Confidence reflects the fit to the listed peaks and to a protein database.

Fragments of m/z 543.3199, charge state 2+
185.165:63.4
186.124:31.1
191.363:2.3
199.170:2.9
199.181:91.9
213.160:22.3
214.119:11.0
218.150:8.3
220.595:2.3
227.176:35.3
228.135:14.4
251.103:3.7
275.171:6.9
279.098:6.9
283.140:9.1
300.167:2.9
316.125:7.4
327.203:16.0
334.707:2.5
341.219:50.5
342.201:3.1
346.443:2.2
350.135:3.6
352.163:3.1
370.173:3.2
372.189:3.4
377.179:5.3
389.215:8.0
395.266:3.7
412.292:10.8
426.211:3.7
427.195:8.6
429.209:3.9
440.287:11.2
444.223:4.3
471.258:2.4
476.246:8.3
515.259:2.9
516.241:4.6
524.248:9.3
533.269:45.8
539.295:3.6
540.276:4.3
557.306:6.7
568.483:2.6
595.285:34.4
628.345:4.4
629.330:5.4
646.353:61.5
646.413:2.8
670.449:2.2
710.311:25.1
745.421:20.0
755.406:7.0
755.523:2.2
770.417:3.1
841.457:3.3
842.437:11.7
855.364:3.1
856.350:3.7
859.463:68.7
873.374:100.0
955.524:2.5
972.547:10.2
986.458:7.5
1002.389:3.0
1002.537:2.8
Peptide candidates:
1. IINVLGSNGKA: near certain, 99%
Mods: none; Elemental formula: C47H84N14O15; Error: +1.1 ppm; Measured neutral mass: 1084.625 Da; Order taken from the database: K10-A11
Fragment matches: 218.150: y2, 275.171: y3, 389.215: y4, 476.246: y5, 533.269: y6, 646.353: y7, 745.421: y8, 859.463: y9, 972.547: y10, 227.176: b2, 341.219: b3, 440.287: b4, 372.189: y4-NH3, 515.259: y6-H2O, 516.241: y6-NH3, 628.345: y7-H2O, 629.330: y7-NH3, 841.457: y9-H2O, 842.437: y9-NH3, 955.524: y10-NH3, 199.181: a2, 412.292: a4, 185.165: int. VL-CO, 186.124: int. GK, 213.160: int. VL, 214.119: int. NV, 228.135: int. IN, 300.167: int. NGK, 316.125: int. GSNG, 327.203: int. INV

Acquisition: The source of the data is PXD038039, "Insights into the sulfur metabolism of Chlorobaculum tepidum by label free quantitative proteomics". Sampled organism(s): Chlorobaculum tepidum TLS. Conditions of this sample: material: whole cell lysate; time: 40 hours post incubation. Cleaved with trypsin. Acquired with HCD fragmentation.